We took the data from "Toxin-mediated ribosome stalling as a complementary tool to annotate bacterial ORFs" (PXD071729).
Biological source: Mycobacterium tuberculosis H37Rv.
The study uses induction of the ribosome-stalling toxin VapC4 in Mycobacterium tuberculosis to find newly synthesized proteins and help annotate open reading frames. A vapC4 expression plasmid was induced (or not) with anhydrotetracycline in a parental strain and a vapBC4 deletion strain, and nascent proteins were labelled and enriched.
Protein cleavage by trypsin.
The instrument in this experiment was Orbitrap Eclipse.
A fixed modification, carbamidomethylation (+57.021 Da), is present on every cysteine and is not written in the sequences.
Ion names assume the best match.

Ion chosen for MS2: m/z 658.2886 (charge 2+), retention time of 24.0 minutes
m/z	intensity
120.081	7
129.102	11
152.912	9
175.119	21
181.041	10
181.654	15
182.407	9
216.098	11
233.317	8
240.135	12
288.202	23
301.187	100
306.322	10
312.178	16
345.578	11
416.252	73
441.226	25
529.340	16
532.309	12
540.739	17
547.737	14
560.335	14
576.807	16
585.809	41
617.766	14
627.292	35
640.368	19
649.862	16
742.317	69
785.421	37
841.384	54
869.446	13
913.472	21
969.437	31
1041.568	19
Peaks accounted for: 175.119 is y1 | 312.178 is y2 | 441.226 is y3 | 627.292 is y5 | 742.317 is y6 | 841.384 is y7 | 969.437 is y8 | 540.739 is y9-NH3²⁺
Best hit: MSQQVDADEHR
Match confidence: 99%
Mods: none
Formula: C51H82N18O21S
Calculated mass: 1314.5623 Da
Precursor mass error: +0.3 ppm
Matched intensity: 32%
Bond coverage: 7 of 10
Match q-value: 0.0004
Protein match: ESX-1 secretion-associated protein EspD (espD, P9WJD5)
Residues: 128-138
Protein's organism: Mycobacterium tuberculosis
Residues the ladder does not order: M1-Q3, A7-D8
Likely interfering peptide: LRSELADQKEK/2 at m/z 658.86, with 532.309 is y4 | 785.421 is b7 | 913.472 is b8 | 1041.568 is b9